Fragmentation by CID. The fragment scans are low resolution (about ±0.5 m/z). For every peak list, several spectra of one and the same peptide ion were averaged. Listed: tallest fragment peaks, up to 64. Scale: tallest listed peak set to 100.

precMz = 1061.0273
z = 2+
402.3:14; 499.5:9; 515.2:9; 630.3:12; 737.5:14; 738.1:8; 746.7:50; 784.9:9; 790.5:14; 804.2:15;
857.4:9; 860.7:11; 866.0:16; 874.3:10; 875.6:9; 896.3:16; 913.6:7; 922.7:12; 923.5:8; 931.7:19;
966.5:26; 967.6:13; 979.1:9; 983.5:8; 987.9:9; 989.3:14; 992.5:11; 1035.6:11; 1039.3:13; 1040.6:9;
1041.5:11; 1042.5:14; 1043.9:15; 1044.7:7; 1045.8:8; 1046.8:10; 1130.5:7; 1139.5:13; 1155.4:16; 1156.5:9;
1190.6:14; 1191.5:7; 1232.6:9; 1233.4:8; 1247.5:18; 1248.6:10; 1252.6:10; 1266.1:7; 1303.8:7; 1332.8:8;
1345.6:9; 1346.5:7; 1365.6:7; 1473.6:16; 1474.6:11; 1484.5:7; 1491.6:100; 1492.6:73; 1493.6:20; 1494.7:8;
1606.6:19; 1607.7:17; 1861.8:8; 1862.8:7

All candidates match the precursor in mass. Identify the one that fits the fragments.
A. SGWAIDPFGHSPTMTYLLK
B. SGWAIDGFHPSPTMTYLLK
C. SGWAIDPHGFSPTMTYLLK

A fits best.

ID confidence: high
Labelled peaks: 402.3 b4; 515.2 b5; 630.3 b6; 737.5 y13-H2O++; 746.7 y13++; 804.2 y14++; 860.7 y15++; 874.3 b8; 896.3 y16++; 913.6 b9-H2O; 931.7 b17++ or b9; 966.5 y8; 967.6 y8 M+1; 987.9 b18++; 989.3 y17++; 1035.6 y9-H2O; 1155.4 b11; 1156.5 b11 M+1; 1190.6 y10; 1191.5 y10 M+1; 1247.5 y11; 1248.6 y11 M+1; 1252.6 b12; 1484.5 b14; 1491.6 y13; 1492.6 y13 M+1; 1606.6 y14; 1607.7 y14 M+1; 1861.8 b17; 1862.8 b17 M+1